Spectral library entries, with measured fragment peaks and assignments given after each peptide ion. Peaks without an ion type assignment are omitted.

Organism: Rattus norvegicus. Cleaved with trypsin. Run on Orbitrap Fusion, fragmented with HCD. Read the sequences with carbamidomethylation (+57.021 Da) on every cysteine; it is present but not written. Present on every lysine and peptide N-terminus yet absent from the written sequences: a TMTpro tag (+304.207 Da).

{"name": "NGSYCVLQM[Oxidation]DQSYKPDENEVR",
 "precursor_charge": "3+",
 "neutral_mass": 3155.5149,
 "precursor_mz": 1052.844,
 "ms2": [[858.395,999,"y7"],[646.316,954,"y5"],[175.119,772,"y1"],[305.214,602,"cleaved tag"],[985.472,519,"b6"],[419.257,439,"b1"],[1031.511,404,"parent-CH4SO 3+"],[274.187,334,"y2"],[726.373,294,"b4"],[886.404,287,"b5"],[517.272,257,"y4"],[1098.554,252,"b7"],[957.475,226,"a6"],[563.311,176,"b3"],[834.926,152,"y11 2+"]]}
ID confidence: confident, 99%

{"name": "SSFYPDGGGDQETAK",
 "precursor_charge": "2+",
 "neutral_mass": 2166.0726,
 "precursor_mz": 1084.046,
 "ms2": [[451.320,999,"y1"],[626.347,848,"b3"],[789.410,757,"b4"],[305.214,542,"cleaved tag"],[392.246,502,"b1"],[479.278,482,"b2"],[598.352,469,"a3"],[761.414,432,"a4"],[623.405,400,"y3"],[522.357,361,"y2"],[1379.677,342,"y11 13C"],[1167.599,306,"y9 13C"],[1166.595,279,"y9"],[1001.488,273,"b6"],[1378.677,224,"y11"],[880.505,213,"y5"],[461.268,167,"b2-H2O"],[608.336,138,"b3-H2O"],[364.251,125,"a1"],[451.283,93,"a2"],[499.177,83,"int(PDGGGD)"],[995.529,70,"y6"],[752.444,68,"y4"],[1541.741,60,"y12"],[864.482,56,"y5-NH3 13C"],[863.476,54,"y5-NH3"]]}
ID confidence: confident, 99%